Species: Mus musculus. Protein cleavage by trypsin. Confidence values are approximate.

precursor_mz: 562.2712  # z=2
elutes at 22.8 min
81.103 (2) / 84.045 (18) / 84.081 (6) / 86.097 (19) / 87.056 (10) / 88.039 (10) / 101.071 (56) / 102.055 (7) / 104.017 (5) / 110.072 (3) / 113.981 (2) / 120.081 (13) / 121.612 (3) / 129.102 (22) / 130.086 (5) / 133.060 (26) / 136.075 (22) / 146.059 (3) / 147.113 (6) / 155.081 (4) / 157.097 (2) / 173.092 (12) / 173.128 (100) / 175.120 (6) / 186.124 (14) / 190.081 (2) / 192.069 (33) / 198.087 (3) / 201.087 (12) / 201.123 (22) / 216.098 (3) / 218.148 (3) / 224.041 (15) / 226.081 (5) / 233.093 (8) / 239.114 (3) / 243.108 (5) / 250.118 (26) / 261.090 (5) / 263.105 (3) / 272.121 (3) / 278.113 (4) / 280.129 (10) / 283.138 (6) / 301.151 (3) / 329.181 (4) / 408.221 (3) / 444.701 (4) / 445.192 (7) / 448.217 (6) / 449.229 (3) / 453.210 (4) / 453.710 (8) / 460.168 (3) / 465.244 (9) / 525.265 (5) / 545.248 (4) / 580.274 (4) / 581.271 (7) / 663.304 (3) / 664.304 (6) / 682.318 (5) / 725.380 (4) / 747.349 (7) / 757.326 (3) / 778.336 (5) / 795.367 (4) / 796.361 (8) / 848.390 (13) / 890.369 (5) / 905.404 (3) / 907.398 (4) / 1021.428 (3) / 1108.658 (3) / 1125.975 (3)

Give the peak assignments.
133.060  y1 +N
280.129  y2 +F
408.221  y3 +K
465.244  y4 +G
580.274  y5 +D
795.367  y7 +NT
201.123  b2 +SL
329.181  b3 +Q
263.105  y2-NH3
448.217  y4-NH3
663.304  y6-H2O
778.336  y7-NH3
905.404  y8-H2O
453.210  y8-H2O++
173.128  a2
301.151  internal DGK
84.045  immonium Q-NH3
84.081  immonium K-NH3
86.097  immonium L/I
87.056  immonium N
88.039  immonium D
101.071  immonium Q
120.081  immonium F

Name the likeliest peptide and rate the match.
SLQNTDGKFN (confidence 99%)

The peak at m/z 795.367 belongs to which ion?
The signal at m/z 795.367 corresponds to y7, namely the last 7 residues (NTDGKFN), charge 1+.

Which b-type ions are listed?
b2 and b3.